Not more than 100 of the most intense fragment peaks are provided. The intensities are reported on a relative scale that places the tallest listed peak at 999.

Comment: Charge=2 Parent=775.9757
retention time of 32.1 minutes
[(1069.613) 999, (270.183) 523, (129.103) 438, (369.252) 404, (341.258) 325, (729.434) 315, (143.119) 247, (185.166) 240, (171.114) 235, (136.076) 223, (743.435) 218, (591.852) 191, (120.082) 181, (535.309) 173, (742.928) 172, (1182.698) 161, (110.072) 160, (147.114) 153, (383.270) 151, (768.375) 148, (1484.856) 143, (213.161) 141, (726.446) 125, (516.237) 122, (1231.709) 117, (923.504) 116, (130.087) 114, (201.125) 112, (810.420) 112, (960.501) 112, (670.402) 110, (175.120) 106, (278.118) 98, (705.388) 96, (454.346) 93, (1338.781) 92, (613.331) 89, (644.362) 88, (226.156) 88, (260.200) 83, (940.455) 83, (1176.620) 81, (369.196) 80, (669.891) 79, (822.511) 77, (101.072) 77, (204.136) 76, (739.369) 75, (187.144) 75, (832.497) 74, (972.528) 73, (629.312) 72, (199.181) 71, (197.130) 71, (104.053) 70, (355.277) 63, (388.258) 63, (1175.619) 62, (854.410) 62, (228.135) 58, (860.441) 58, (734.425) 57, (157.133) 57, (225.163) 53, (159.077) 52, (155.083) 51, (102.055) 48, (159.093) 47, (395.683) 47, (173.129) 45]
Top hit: VLGVIPKDPLMGAIK
Est. probability: 0.99
Other possibilities: none close
Chemical formula: C72H127N17O18S
Precursor mass error: +6.6 ppm
Matched intensity: 56%
Bonds covered: 9 of 14
Fragment assignments:
mz,ion
147.114,y1
260.200,y2
388.258,y4
729.434,y7
1069.613,y10
535.309,y10++
1182.698,y11
591.852,y11++
1338.781,y13
669.891,y13++
726.446,y14++
213.161,b2
270.183,b3
369.252,b4
822.511,b8
129.103,y1-H2O
130.087,y1-NH3
185.166,a2
341.258,a4
143.119,internal-LG-CO
171.114,internal-LG
226.156,internal-PK
383.270,internal-LGVI
104.053,imm(M)

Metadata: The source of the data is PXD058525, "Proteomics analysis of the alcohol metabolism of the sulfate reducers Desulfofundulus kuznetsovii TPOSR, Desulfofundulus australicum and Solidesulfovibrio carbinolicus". Experimental condition: material: cells; genotype: wild type; treatment: electron donor: methanol; dose: 20 mM; medium: sulfate basal medium with cobalt and vitamin B12; time: mid-exponential phase. Proteins were subjected to digestion with trypsin. Fragmentation by HCD; spectra measured on Orbitrap Exploris 480.